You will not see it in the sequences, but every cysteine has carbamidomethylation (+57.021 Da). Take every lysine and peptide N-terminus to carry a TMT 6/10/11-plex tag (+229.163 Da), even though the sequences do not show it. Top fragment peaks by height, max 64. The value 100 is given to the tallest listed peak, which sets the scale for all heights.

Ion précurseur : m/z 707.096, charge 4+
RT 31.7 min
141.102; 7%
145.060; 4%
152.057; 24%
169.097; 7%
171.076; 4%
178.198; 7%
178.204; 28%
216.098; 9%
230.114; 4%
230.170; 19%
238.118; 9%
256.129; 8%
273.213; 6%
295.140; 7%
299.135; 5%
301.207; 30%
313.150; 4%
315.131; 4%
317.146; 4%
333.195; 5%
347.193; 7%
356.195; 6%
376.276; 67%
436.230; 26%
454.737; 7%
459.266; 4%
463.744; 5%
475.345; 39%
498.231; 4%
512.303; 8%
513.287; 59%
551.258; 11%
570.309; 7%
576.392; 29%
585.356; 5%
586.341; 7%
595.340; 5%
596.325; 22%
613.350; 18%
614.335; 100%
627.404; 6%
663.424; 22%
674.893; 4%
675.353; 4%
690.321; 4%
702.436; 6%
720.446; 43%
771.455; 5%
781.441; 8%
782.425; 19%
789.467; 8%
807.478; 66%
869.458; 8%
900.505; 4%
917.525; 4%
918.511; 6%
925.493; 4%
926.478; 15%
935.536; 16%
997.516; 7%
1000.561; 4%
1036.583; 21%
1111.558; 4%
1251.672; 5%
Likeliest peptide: APN(+0.98)TPASGANGDGSM(+15.99)SQTQSGSTVK
Confidence in the match: 95%
Formula: C108[13C]8H191N31[15N]2O46S | Calculated monoisotopic mass: 2824.3551 Da | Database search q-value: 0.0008 | Source protein: Protease 1 (P15636) | Position in protein: 287-311 | Organism: Achromobacter lyticus | Stretches of unproven order: P2-N3, P5-A6, G11-M15, S16-Q17
Annotation: y1+ = 376.276 | y2+ = 475.345 | y3+ = 576.392 | y4+ = 663.424 | y5+ = 720.446 | y6+ = 807.478 | y7+ = 935.536 | y8+ = 1036.583 | y10+ = 1251.672 | b1+ = 301.207 | b3+ = 513.287 | b4+ = 614.335 | b6+ = 782.425 | b7+ = 869.458 | b8+ = 926.478 | b9+ = 997.516 | b10+ = 1111.558 | y5-H2O+ = 702.436 | y6-H2O+ = 789.467 | y7-H2O+ = 917.525 | y7-NH3+ = 918.511 | y7-H2O++ = 459.266 | b4-H2O+ = 596.325 | a1+ = 273.213 | a4+ = 586.341 | PA-CO internal = 141.102 | SG internal = 145.060 | PA internal = 169.097 | SQ internal = 216.098 | QT internal = 230.114 | PAS-H2O internal = 238.118 | PAS internal = 256.129 | SQT-H2O internal = 299.135 | PASG internal = 313.150 | SQT internal = 317.146 | PASGAN internal = 498.231 | tag ion = 230.170

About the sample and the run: The origin of the sample is Mus musculus. Experimental condition: run type: fraction series; material: liver; genotype: Hlcs floxed; time: 24 h fasted; tmt mix: eGFP-injected control and iCre-injected Hlcs liver knockout; fraction: 19. Digestion was done with trypsin. Spectra were acquired by HCD fragmentation; the instrument was Orbitrap Fusion Lumos.